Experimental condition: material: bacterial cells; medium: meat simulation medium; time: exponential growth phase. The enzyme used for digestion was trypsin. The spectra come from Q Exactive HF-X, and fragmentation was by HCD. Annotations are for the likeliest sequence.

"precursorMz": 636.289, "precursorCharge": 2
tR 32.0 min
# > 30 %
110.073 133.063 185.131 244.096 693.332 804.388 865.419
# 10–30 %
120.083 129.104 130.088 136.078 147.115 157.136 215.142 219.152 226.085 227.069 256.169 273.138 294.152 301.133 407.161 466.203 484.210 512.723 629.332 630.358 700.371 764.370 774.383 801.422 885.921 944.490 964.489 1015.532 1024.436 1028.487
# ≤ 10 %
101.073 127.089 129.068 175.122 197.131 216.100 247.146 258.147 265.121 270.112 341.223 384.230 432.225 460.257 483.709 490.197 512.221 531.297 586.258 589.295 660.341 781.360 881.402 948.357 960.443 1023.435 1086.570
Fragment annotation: 101.073 = immonium Q; 129.104 = y1-H2O; 130.088 = y1-NH3; 136.078 = immonium Y; 147.115 = y1; 216.100 = a2; 226.085 = b2-H2O; 227.069 = b2-NH3; 244.096 = b2; 294.152 = y2; 407.161 = b3; 466.203 = y4; 490.197 = b4-H2O; 629.332 = y7-CH4SO; 693.332 = y7; 700.371 = y8-CH4SO; 764.370 = y8; 801.422 = y9-CH4SO; 865.419 = y9; 964.489 = y10-CH4SO; 1028.487 = y10
Match: DQYTAGGLGDM(+15.99)K
Confidence in the match: 0.99
Lower-ranked matches: none
Chemical formula: C52H82N14O21S
Theoretical neutral mass: 1270.5500 Da
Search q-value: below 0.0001
Observed mass: 1270.563 Da
Likely also present: LAAAGINAENAQK (2+), giving 185.131 = b2; 256.169 = b3; 384.230 = b5; 460.257 = y4; 660.341 = y6; 774.383 = y7; 944.490 = y9; 1015.532 = y10; 1086.570 = y11